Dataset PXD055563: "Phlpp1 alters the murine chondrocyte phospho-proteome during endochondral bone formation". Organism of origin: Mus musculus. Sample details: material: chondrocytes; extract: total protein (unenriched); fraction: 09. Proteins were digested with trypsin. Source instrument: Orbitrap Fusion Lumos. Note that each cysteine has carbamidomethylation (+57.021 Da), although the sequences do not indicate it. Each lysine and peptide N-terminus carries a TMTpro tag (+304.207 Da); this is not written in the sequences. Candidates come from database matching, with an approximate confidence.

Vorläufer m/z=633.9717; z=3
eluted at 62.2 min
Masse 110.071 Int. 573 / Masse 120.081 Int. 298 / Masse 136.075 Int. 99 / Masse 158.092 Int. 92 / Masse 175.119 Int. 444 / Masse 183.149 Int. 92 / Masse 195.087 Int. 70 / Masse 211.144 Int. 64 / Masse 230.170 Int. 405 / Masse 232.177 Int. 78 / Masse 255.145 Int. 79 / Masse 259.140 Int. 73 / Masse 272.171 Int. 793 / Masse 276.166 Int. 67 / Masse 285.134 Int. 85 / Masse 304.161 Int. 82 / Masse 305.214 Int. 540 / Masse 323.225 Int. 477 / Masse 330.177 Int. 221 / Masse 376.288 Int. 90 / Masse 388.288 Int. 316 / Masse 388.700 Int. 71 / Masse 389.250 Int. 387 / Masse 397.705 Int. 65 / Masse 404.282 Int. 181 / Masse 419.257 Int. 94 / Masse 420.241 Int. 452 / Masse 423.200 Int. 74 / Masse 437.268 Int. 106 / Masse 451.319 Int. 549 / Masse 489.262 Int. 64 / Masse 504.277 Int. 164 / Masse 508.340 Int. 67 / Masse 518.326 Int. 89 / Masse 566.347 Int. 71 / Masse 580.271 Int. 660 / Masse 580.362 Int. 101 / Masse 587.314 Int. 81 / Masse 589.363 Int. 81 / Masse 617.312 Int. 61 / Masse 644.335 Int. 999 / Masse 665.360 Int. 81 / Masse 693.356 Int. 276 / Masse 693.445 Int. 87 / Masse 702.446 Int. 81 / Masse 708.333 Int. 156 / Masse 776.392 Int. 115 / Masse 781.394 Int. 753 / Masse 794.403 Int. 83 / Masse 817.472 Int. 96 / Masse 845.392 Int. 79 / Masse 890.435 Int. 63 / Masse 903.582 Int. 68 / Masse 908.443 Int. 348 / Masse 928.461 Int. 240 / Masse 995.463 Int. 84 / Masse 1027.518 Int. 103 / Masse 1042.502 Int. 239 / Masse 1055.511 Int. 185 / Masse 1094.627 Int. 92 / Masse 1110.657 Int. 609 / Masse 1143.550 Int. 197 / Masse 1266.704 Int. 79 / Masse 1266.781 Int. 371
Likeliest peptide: N(+0.98)CLTNFHGM(+15.99)DLTR - 99%
PTMs: deamidation on N1 and oxidation on M9
Intensity explained: 56%
Cleavages seen: 11 of 12
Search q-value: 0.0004
Order not fixed by the main ion series: G8-M9
Marked peaks: imm. H (110.071), imm. F (120.081), y1-NH3 (158.092), y1 (175.119), y2-NH3 (259.140), y2 (276.166), tag ion (305.214), y3 (389.250), b1 (420.241), y7 2+ (423.200), y4 (504.277), b2 (580.271), y5-CH4SO (587.314), y6-CH4SO (644.335), a3 (665.360), b3 (693.356), y6 (708.333), b4-H2O (776.392), y7-CH4SO (781.394), b4 (794.403), y7 (845.392), b5-H2O (890.435), b5 (908.443), y8-CH4SO (928.461), a6 (1027.518), y9-CH4SO (1042.502), b6 (1055.511), y10-CH4SO (1143.550)